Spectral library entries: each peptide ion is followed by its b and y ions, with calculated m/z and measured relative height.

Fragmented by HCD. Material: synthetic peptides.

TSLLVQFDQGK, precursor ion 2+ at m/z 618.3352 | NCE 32
821.4152 1.00 "y7+"
934.4993 0.76 "y8+"
722.3468 0.54 "y6+"
594.2882 0.40 "y5+"
302.1711 0.39 "b3+"
147.1128 0.38 "y1+"
189.0870 0.28 "b2+"
332.1928 0.26 "y3+"
447.2198 0.20 "y4+"
415.2551 0.14 "b4+"
1047.5834 0.13 "y9+"
204.1343 0.11 "y2+"

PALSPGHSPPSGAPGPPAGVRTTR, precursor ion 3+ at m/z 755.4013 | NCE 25
948.4954 1.00 "y20++"
759.4128 0.61 "y16++"
369.2133 0.31 "b4+"
802.9288 0.30 "y17++"
992.0114 0.28 "y21++"
747.3784 0.18 "b8+"
169.0972 0.17 "b2+"
282.1812 0.13 "b3+"
1048.5535 0.11 "y22++"
660.3464 0.10 "b7+"
871.4583 0.10 "y18++"
899.9690 0.08 "y19++"
554.8147 0.08 "y11++"
1084.0720 0.04 "y23++"
655.8280 0.04 "b15++"

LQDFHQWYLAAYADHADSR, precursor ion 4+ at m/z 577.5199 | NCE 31
262.1510 1.00 "y2+"
538.7414 0.49 "y10++"
585.2739 0.40 "y5+"
771.3380 0.39 "y7+"
503.2229 0.39 "y9++"
467.7043 0.33 "y8++"
700.3009 0.32 "y6+"
595.2834 0.31 "y11++"
689.3099 0.25 "y17+++"
242.1499 0.25 "b2+"
1005.4385 0.23 "y9+"
934.4013 0.22 "y8+"
448.2150 0.22 "y4+"
293.1406 0.19 "y5++"
601.9448 0.17 "y15+++"
386.1726 0.16 "y7++"
1076.4756 0.16 "y10+"
676.8151 0.12 "y12++"
377.1779 0.12 "y3+"
350.6541 0.10 "y6++"
769.8548 0.10 "y13++"
769.3628 0.08 "b6+"
955.4421 0.08 "b7+"
1118.5054 0.07 "b8+"
175.1190 0.07 "y1+"
731.9961 0.06 "y18+++"
833.8840 0.06 "y14++"
1189.5596 0.06 "y11+"
641.3042 0.06 "b5+"
559.7563 0.05 "b8++"
478.2247 0.05 "b7++"
357.1768 0.05 "b3+"
650.9676 0.04 "y16+++"
385.1850 0.02 "b6++"
1352.6229 0.02 "y12+"
902.4135 0.02 "y15++"
616.2984 0.02 "b9++"
321.1557 0.01 "b5++"
1538.7023 0.01 "y13+"

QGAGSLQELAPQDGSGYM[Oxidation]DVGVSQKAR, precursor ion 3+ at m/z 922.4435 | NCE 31
905.9230 1.00 "y17++"
745.4315 0.41 "y7+"
941.4416 0.30 "y18++"
844.4999 0.24 "y8+"
589.3416 0.23 "y5+"
959.5269 0.16 "y9+"
735.8539 0.13 "y14++"
1106.5623 0.11 "y10+"
955.4843 0.09 "b10+"
1470.7006 0.09 "y14+"
175.1190 0.09 "y1+"
793.3674 0.08 "y15++"
1062.5049 0.08 "y20++"
186.0873 0.07 "b2+"
1326.6471 0.07 "y12+"
246.1561 0.07 "y2+"
257.1244 0.07 "b3+"
771.3632 0.06 "b8+"
997.9836 0.06 "y19++"
514.2620 0.06 "b6+"
857.3967 0.05 "y16++"
688.4100 0.05 "y6+"
422.7536 0.05 "y8++"
1810.8389 0.05 "y17+"
884.4472 0.05 "b9+"
374.2510 0.05 "y3+"
553.7848 0.05 "y10++"
1585.7275 0.05 "y15+"
1126.5342 0.04 "y21++"
502.3096 0.04 "y4+"
373.2194 0.04 "y7++"
663.8271 0.04 "y12++"
314.1459 0.03 "b4+"
1269.6256 0.03 "y11+"
642.3206 0.03 "b7+"
1183.0763 0.03 "y22++"
1413.6791 0.03 "y13+"
707.3432 0.03 "y13++"
401.1779 0.03 "b5+"
635.3165 0.03 "y11++"
1255.1030 0.02 "y24++"
480.2671 0.01 "y9++"

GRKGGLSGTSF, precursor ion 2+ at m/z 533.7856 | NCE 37
166.0863 1.00 "y1+"
253.1183 0.87 "y2+"
713.4053 0.41 "b8+"
656.3839 0.31 "b7+"
814.4530 0.29 "b9+"
569.3518 0.29 "b6+"
451.2462 0.13 "b10++"
901.4850 0.12 "b10+"
214.1299 0.10 "b2+"
328.6956 0.08 "b7++"
456.2677 0.08 "b5+"
407.7301 0.07 "b9++"
357.2063 0.06 "b8++"

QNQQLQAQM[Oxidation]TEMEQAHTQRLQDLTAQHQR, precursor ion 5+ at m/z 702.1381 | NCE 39
499.2259 1.00 "b4+"
175.1190 0.86 "y1+"
853.4639 0.69 "y7+"
866.4535 0.68 "y14++"
901.9720 0.65 "y15++"
797.9241 0.45 "y13++"
371.1674 0.45 "b3+"
612.3100 0.36 "b5+"
740.3686 0.35 "b6+"
740.3798 0.35 "y6+"
243.1088 0.34 "b2+"
639.3322 0.31 "y5+"
966.0013 0.27 "y16++"
440.2365 0.25 "y3+"
1030.5227 0.24 "y17++"
747.4002 0.22 "y12++"
568.2950 0.22 "y4+"
303.1775 0.20 "y2+"
968.4908 0.18 "y8+"
1209.6334 0.14 "y10+"
370.6935 0.14 "y6++"
577.9714 0.09 "y14+++"
220.6219 0.08 "y3++"

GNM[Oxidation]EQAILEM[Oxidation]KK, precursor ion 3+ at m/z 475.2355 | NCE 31
664.3698 1.00 "y5+"
551.2858 0.48 "y4+"
626.8174 0.31 "y10++"
147.1128 0.30 "y1+"
332.6885 0.24 "y5++"
172.0717 0.23 "b2+"
553.2997 0.22 "y9++"
422.2432 0.19 "y3+"
488.7784 0.14 "y8++"
777.4539 0.14 "y6+"
848.4910 0.11 "y7+"
424.7491 0.11 "y7++"
647.2454 0.11 "b6+"
275.2078 0.09 "y2+"
319.1071 0.06 "b3+"
576.2083 0.05 "b5+"
976.5496 0.05 "y8+"
389.2306 0.05 "y6++"
448.1497 0.05 "b4+"
211.6252 0.04 "y3++"

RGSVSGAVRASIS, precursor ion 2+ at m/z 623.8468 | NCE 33
571.3254 1.00 "b12++"
435.7488 0.61 "b9++"
514.7834 0.50 "b11++"
1090.5851 0.35 "y12+"
714.3893 0.30 "b8+"
847.4632 0.23 "y9+"
760.4312 0.14 "y8+"
471.2674 0.13 "b10++"
357.6983 0.10 "b8++"
219.1339 0.09 "y2+"
1033.5636 0.08 "y11+"
946.5316 0.07 "y10+"
400.2303 0.07 "b4+"
533.3042 0.06 "y5+"
214.1299 0.06 "b2+"
487.2623 0.05 "b5+"
703.4097 0.05 "y7+"
106.0499 0.04 "y1+"

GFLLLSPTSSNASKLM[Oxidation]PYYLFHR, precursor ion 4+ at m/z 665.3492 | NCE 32
318.1812 1.00 "b3+"
676.6718 0.75 "y17+++"
995.5098 0.60 "y7+"
205.0972 0.49 "b2+"
915.4538 0.36 "y15++"
965.9777 0.27 "y16++"
431.2653 0.25 "b4+"
735.3937 0.24 "y5+"
1014.5040 0.22 "y17++"
705.6824 0.20 "y18+++"
498.2585 0.17 "y7++"
871.9378 0.17 "y14++"
572.3303 0.15 "y4+"
175.1190 0.14 "y1+"
459.2463 0.14 "y3+"
1058.0200 0.14 "y18++"
771.4003 0.12 "y12++"
828.4218 0.11 "y13++"
735.8818 0.11 "y11++"
1142.5452 0.09 "y8+"
312.1779 0.07 "y2+"
898.4570 0.07 "y6+"
1255.6293 0.06 "y9+"
571.7762 0.05 "y8++"
692.3657 0.05 "y10++"
544.3494 0.05 "b5+"
644.3209 0.04 "y16+++"
1114.5620 0.03 "y19++"
631.3813 0.03 "b6+"
628.3182 0.02 "y9++"
962.4979 0.01 "b18++"
1470.7562 0.01 "y11+"
286.6688 0.01 "y4++"
610.6383 0.01 "y15+++"
1383.7242 0.01 "y10+"
368.2005 0.01 "y5++"
1541.7933 0.01 "y12+"